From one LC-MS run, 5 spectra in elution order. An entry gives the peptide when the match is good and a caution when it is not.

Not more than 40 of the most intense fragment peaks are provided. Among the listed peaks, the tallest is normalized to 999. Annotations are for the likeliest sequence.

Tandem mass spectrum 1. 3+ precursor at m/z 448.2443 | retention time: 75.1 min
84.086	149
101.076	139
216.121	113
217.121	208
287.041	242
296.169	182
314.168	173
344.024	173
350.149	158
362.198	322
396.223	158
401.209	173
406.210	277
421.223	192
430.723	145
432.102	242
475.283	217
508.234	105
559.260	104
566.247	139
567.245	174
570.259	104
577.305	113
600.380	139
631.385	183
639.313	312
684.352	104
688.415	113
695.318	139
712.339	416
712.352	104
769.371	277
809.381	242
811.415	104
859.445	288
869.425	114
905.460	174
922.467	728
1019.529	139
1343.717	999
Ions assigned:
362.20 y(3)
475.28 y(4)
631.39 y(6)
712.35 b(5)
769.37 b(6)
695.32 b(5)-NH3
684.35 a(5)
Possible identities:
  KFH(cam)NQGVISQK (20%)
  (cam)-KFHNQGVISQK (10%)
  K(cam)FHNQGVISQK (5%)
  something else (65%)

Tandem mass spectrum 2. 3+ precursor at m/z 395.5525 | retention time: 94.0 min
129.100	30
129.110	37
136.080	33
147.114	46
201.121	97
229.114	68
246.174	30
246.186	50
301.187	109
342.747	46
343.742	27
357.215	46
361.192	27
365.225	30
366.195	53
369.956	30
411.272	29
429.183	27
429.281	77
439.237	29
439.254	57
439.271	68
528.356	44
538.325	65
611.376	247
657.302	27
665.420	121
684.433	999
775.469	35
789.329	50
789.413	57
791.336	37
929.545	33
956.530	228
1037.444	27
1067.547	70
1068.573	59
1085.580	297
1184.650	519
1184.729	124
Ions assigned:
147.11 y(1)
301.19 y(3)
429.28 y(4)
528.36 y(5)
665.42 y(6)
956.53 y(8)
1085.58 y(9)
229.11 b(2)
657.30 b(5)
411.27 y(4)-H2O
1067.55 y(9)-H2O
1068.57 y(9)-NH3
201.12 a(2)
1184.65 parent
Possible identities:
  VEYQHVKPGK (99%)
Monoisotopic mass: 1183.6350 Da | Mass error: +0.6 ppm | From protein: Elongation factor P (efp, P56004) | Species: Helicobacter pylori | Residues the ladder does not order: Y3-Q4, P8-G9

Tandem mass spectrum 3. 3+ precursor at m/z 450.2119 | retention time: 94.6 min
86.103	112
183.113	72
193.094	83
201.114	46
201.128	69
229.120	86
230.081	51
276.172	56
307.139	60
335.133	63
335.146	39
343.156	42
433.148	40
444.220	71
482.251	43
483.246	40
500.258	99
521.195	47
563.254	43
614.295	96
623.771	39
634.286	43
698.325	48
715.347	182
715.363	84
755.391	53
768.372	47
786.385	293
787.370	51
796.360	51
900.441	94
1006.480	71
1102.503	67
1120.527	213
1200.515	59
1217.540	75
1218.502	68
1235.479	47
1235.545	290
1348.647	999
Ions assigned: none made
Possible identities: unknown

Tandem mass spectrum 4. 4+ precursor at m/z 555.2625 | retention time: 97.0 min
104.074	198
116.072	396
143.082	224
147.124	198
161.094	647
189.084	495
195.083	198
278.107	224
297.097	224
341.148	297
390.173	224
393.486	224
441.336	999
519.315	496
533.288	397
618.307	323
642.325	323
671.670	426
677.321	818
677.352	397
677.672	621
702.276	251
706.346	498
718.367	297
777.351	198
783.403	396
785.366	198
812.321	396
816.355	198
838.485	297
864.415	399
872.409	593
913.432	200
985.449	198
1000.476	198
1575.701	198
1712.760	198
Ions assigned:
533.29 y(5)
785.37 y(7)
872.41 y(8)
1000.48 y(9)
718.37 y(12)²⁺
864.42 y(14)²⁺
677.32 y(17)³⁺
706.35 y(18)³⁺
189.08 b(2)
161.09 a(2)
Possible identities:
  TSSTNYEKLH(cam)QSDHAESVK (35%)
  TSSTNYEK(cam)LHQSDHAESVK (5%)
  something else (60%)

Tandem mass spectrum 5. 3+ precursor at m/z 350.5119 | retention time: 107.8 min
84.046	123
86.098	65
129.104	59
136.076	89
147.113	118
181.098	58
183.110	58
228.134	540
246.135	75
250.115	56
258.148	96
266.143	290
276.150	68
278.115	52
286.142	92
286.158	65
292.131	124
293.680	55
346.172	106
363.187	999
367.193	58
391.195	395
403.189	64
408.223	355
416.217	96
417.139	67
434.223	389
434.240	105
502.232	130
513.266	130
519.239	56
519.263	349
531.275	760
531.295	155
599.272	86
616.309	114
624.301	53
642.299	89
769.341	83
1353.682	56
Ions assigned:
147.11 y(1)
276.15 y(2)
363.19 y(3)
434.22 y(4)
531.28 y(5)
266.14 y(5)²⁺
228.13 b(2)
391.20 b(3)
519.26 b(4)
616.31 b(5)
258.15 y(2)-H2O
416.22 y(4)-H2O
513.27 y(5)-H2O
642.30 y(6)-NH3
403.19 y(7)-NH3²⁺
502.23 b(4)-NH3
599.27 b(5)-NH3
278.12 internal-NY
292.13 internal-YQ
86.10 immonium L/I
136.08 immonium Y
Possible identities:
  LNYQPASEK (75%)
  something else (25%)

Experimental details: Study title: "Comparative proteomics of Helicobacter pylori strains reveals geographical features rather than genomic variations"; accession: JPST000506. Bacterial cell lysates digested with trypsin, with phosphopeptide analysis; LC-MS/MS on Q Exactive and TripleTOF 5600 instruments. Digest: trypsin.